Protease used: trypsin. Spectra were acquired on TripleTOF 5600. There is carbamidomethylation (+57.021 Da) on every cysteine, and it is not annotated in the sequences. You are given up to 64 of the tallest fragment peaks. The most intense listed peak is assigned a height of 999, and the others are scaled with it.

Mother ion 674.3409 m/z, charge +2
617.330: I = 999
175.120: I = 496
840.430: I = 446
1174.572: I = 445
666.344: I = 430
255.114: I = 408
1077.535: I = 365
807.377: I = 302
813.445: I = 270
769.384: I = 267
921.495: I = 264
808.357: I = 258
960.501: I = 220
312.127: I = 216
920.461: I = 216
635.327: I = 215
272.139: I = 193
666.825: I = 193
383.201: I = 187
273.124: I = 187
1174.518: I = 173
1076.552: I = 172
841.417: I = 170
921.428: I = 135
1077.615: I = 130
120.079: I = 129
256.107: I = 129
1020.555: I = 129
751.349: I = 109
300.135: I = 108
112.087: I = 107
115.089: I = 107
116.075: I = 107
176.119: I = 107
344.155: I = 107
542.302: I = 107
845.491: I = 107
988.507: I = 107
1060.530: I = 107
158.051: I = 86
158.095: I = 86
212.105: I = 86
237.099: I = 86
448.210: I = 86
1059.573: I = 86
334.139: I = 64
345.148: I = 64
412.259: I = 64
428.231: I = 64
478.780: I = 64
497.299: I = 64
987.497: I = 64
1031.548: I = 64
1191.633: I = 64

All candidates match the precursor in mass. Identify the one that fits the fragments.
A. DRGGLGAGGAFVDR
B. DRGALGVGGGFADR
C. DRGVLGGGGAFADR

Final answer: C, DRGVLGGGGAFADR.

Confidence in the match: 99%
Interpreted peaks:
m/z 112.09: imm R-NH3
m/z 120.08: imm F
m/z 158.10: y1-NH3
m/z 175.12: y1
m/z 255.11: b2-NH3
m/z 272.14: b2
m/z 273.12: y2-NH3
m/z 312.13: b3-NH3
m/z 334.14: int FAD
m/z 344.16: y3-NH3
m/z 428.23: b4
m/z 769.38: b9
m/z 807.38: y9
m/z 840.43: b10
m/z 920.46: y10
m/z 987.50: b11
m/z 1076.55: y12